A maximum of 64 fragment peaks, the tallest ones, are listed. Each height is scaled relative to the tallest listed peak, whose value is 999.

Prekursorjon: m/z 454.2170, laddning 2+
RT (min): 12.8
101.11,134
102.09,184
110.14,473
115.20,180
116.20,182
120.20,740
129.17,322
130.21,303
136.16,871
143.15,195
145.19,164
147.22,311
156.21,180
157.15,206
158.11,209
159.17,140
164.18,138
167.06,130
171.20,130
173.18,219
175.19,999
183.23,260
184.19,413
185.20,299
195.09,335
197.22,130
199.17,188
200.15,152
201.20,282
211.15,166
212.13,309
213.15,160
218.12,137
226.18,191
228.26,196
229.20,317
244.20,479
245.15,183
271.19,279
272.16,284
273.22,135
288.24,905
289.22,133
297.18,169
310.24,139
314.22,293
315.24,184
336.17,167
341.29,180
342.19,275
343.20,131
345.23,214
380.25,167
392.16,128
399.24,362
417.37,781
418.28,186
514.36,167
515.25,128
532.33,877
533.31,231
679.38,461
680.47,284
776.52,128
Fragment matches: 175.19 [y1 +R], 288.24 [y2 +L], 417.37 [y3 +E], 532.33 [y4 +D], 679.38 [y5 +F], 229.20 [b2 +NN], 157.15 [y1-H2O], 158.11 [y1-NH3], 271.19 [y2-NH3], 514.36 [y4-H2O], 211.15 [b2-H2O], 212.13 [b2-NH3], 201.20 [a2], 120.20 [F immonium], 418.28 [y3 iso1], 533.31 [y4 iso1]
Match: NNFDELR (99%)
Precursor error: -0.1 ppm; Intensity explained: 40%; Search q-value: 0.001; Observed mass: 906.419 Da

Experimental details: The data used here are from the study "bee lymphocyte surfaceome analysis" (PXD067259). Sample from Apis mellifera. Conditions of this sample: material: hemocytes; extract: cell-surface tryptic shaving peptides. The digest was prepared with trypsin. Data were collected with HCD fragmentation on Orbitrap Exploris 240. Low-resolution MS/MS; allow 0.5 m/z on fragment masses.